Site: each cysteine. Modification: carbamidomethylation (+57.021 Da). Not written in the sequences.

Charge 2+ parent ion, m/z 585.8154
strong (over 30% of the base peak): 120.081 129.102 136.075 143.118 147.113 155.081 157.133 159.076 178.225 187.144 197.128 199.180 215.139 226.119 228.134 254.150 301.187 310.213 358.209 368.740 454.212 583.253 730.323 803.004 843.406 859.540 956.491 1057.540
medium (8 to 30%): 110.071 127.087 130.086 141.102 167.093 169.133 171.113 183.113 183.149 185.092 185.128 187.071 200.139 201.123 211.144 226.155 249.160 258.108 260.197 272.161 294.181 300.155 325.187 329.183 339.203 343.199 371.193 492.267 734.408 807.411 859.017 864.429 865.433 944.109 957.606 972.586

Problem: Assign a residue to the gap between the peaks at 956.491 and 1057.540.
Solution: Peak-to-peak difference 101.049; matches threonine (T), residue mass 101.048.

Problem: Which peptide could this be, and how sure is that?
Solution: LTLLFECFK
ID confidence: 99%

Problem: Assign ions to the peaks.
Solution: 120.081 imm. F; 129.102 y1-H2O; 130.086 y1-NH3; 147.113 y1; 187.144 a2; 197.128 b2-H2O; 215.139 b2; 294.181 y2; 310.213 b3-H2O; 454.212 y3; 583.253 y4; 730.323 y5; 843.406 y6; 956.491 y7; 1057.540 y8

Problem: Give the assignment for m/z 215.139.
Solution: m/z 215.139 corresponds to b2, i.e. the first 2 residues (LT), charge 1+.

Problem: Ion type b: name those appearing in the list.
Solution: b2.

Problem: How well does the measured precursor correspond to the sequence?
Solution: Calculated m/z: 585.8150; error: +0.7 ppm.